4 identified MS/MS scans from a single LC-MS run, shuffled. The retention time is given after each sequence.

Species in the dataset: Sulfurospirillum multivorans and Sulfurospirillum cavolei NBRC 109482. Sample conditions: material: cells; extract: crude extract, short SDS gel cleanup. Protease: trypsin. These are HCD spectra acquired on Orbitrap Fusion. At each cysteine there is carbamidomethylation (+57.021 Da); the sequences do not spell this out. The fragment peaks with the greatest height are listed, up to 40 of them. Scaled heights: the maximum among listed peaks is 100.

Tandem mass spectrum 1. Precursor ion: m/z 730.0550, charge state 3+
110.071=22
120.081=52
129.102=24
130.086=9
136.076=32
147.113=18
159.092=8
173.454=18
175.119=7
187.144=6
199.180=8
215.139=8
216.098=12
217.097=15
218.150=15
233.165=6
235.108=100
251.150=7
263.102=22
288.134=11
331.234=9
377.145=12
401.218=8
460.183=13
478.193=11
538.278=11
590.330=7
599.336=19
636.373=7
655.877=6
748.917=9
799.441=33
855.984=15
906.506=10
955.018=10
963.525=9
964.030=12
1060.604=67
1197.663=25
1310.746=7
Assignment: N[+0.9840]FNTITWIHPDIVAAYLAK (confidence 95%)
Peak annotations:
110.071: imm H
120.081: imm F
129.102: y1-H2O
130.086: y1-NH3
136.076: imm Y
147.113: y1
159.092: imm W
187.144: int(TI-CO)
215.139: int(TI)
216.098: int(NT)
218.150: y2
235.108: a2
251.150: int(IH)
263.102: b2
288.134: int(TW)
331.234: y3
377.145: b3
401.218: int(ITW)
460.183: b4-H2O
478.193: b4
538.278: int(TWIH)
590.330: y11-H2O++
599.336: y11++
636.373: y6
655.877: y12++
748.917: y13++
799.441: y14++
855.984: y15++
906.506: y16++
955.018: y17-NH3++
963.525: y17++
964.030: y17++ 13C
1060.604: y10
1197.663: y11
1310.746: y12
tR = 90.3 min

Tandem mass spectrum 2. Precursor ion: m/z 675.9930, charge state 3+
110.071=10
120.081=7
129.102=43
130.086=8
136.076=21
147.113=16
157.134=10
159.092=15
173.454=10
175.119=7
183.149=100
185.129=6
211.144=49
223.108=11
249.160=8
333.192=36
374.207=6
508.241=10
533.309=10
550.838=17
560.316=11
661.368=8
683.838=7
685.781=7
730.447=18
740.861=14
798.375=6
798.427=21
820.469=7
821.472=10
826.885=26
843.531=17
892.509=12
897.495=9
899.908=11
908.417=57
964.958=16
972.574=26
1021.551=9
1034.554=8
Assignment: PLYGDNGSGMHVHQSIWK (confidence 99%)
Peak annotations:
110.071: imm H
129.102: y1-H2O
130.086: y1-NH3
136.076: imm Y
147.113: y1
159.092: imm W
183.149: a2
211.144: b2
333.192: y2
374.207: b3
533.309: y4
661.368: y5
683.838: y12++
740.861: y13++
798.375: y14++
798.427: y6
826.885: y15++
897.495: y7
899.908: y16-NH3++
908.417: y16++
964.958: y17++
1034.554: y8
tR = 54.8 min

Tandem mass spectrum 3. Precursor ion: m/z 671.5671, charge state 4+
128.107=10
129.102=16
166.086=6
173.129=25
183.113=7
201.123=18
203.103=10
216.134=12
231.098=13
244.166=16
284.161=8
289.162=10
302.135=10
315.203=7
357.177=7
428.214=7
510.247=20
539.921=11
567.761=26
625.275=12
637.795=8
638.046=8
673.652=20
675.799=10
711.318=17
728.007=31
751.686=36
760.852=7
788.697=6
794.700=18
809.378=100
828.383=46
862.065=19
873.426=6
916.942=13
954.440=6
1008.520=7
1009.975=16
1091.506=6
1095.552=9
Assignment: VTTEAYGESKPVATN[+0.9840]DTEAGRSENR (confidence 99%)
Peak annotations:
173.129: a2
183.113: b2-H2O
201.123: b2
203.103: int(TT)
216.134: int(SK)
231.098: int(TE)
284.161: b3-H2O
289.162: y2
302.135: int(TEA)
510.247: y9++
539.921: y15+++
567.761: y10++
625.275: y11++
673.652: y19+++
675.799: y12++
711.318: y13++
728.007: y20+++
751.686: y21+++
760.852: y14++
794.700: y22+++
809.378: y15++
828.383: y23+++
862.065: y24+++
873.426: y16++
916.942: y17++
1009.975: y19++
1091.506: y20++
tR = 25.3 min

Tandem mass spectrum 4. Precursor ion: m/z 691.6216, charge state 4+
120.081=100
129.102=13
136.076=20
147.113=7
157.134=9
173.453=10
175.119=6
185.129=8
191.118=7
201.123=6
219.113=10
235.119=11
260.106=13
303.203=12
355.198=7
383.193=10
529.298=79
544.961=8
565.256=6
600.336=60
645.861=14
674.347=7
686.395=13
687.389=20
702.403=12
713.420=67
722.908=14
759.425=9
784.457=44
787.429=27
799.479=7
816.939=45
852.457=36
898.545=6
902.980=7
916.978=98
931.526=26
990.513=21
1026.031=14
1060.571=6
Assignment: VCPHAVIRPFLINDAEFALAPEGVK (confidence 99%)
Peak annotations:
120.081: imm F
129.102: y1-H2O
147.113: y1
157.134: int(AL-CO)
185.129: int(AL)
191.118: int(FA-CO)
219.113: int(FA)
235.119: int(PH)
260.106: b2
303.203: y3
383.193: int(PEGV)
529.298: y5
544.961: b14+++
565.256: b5
600.336: y6
645.861: b11++
702.403: b12++
713.420: y7
759.425: b13++
784.457: y8
816.939: b14++
852.457: b15++
916.978: b16++
931.526: y9
990.513: b17++
1026.031: b18++
1060.571: y10
tR = 77.6 min